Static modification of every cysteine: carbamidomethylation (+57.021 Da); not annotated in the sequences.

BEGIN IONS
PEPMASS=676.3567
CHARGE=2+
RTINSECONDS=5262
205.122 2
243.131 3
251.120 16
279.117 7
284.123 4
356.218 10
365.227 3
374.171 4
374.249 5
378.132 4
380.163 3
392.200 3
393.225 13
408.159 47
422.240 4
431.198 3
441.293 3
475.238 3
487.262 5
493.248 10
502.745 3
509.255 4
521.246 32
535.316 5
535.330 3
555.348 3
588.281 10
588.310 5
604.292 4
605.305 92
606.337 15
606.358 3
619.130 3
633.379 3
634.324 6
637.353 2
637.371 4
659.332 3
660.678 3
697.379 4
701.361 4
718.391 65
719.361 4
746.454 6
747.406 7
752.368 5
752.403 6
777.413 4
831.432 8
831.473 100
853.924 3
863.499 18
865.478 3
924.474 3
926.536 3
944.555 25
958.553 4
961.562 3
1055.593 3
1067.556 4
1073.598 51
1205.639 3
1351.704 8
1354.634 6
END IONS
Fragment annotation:
- 831.473: y7
- 605.305: y5
- 718.391: y6
- 1073.598: y9
- 408.159: b3
- 521.246: b4
- 944.555: y8
- 251.120: a2
- 606.337: a5
- 393.225: y3
- 356.218: internal-EIL
- 493.248: a4
- 588.281: y5-NH3
- 1351.704: parent
- 747.406: b6
- 279.117: b2
- 634.324: b5
- 487.262: internal-MEIL
- 701.361: y6-NH3
- 284.123: internal-PDA
- 380.163: a3
- 1055.593: y9-H2O
- 926.536: y8-H2O
Match: FMEILIPDAFR
Confidence: near certain
Other contenders: -
Mods: none | Formula: C64H98N14O16S | Calculated mass: 1350.7006 Da | Intensity explained: 76% | Bonds covered: 6 of 10 | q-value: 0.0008 | Measured neutral mass: 1350.699 Da

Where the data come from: Species of origin: Adineta vaga. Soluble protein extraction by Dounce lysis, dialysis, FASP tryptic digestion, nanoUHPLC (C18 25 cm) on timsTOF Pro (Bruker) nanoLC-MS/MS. The sample: material: whole animal soluble protein extract. The proteins underwent trypsin digestion. Source instrument: timsTOF Pro.